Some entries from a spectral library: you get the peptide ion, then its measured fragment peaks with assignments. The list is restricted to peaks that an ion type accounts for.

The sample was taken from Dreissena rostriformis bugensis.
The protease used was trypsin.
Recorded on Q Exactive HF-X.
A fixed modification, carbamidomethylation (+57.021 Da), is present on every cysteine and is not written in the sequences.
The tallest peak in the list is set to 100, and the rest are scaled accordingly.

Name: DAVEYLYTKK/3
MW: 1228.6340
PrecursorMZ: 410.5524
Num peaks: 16
102.055 12 imm(E)
129.102 82 y1-H2O
130.086 19 y1-NH3
136.076 100 imm(Y)
147.113 40 y1
159.077 94 a2
187.071 38 b2
275.207 20 y2
286.139 9 b3
376.257 27 y3
463.752 13 y7-H2O 2+
521.311 7 y4-H2O
539.318 42 y4
652.403 23 y5
815.466 22 y6
944.501 10 y7
Confidence in the match: confident

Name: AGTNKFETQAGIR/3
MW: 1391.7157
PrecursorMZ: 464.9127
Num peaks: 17
101.071 45 a2
102.055 34 imm(E)
120.081 95 imm(F)
129.066 30 b2
158.092 18 y1-NH3
175.119 94 y1
230.114 13 b3
345.224 50 y3
416.261 100 y4
452.232 17 y8-H2O 2+
527.292 30 y5-NH3
544.321 38 y5
645.372 34 y6
756.398 15 y7-H2O
757.374 14 y7-NH3
904.453 12 y8-NH3
921.475 34 y8
Confidence in the match: confident

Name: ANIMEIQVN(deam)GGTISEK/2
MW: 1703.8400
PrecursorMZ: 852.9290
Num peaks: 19
101.071 29 imm(Q)
129.102 80 y1-H2O
147.113 35 y1
186.087 100 b2
258.146 20 y2-H2O
271.178 17 a3
299.173 45 b3
363.190 19 y3
559.258 20 b5
691.366 53 y7
695.340 18 y13-NH3 2+
789.362 19 y8-NH3
806.386 71 y8
905.464 43 y9
1016.492 33 y10-NH3
1054.476 25 b10-NH3
1146.604 29 y11
1275.652 19 y12
1406.671 20 y13
Confidence in the match: confident

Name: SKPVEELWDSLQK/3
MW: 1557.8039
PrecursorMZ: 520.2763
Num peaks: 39
101.071 10 imm(Q)
102.055 22 imm(E)
129.102 67 y1-H2O
130.087 13 y1-NH3
147.113 19 y1
159.092 100 imm(W)
169.134 34 PV-CO internal
173.129 8 SL-CO internal
197.128 25 PV internal
198.124 6 b2-H2O
201.123 17 SL internal
216.135 17 b2
241.081 6 EE-H2O internal
242.150 11 LQ internal
257.159 17 y2-H2O
258.145 27 y2-NH3
259.093 6 EE internal
275.170 21 y2
298.140 12 DSL-H2O internal
302.112 10 WD internal
316.152 6 DSL internal
326.171 26 PVE internal
371.135 7 WDS-H2O internal
372.177 6 EEL internal
380.187 25 y6-NH3 2+
388.254 10 y3
389.147 10 WDS internal
455.214 40 PVEE internal
475.288 36 y4
541.299 13 b5
568.296 11 PVEEL internal
573.290 7 y5-NH3
590.314 64 y5
652.323 8 b6-H2O
653.310 9 b6-NH3
670.338 24 b6
759.370 8 y6-NH3
776.393 63 y6
783.421 14 b7
Confidence in the match: confident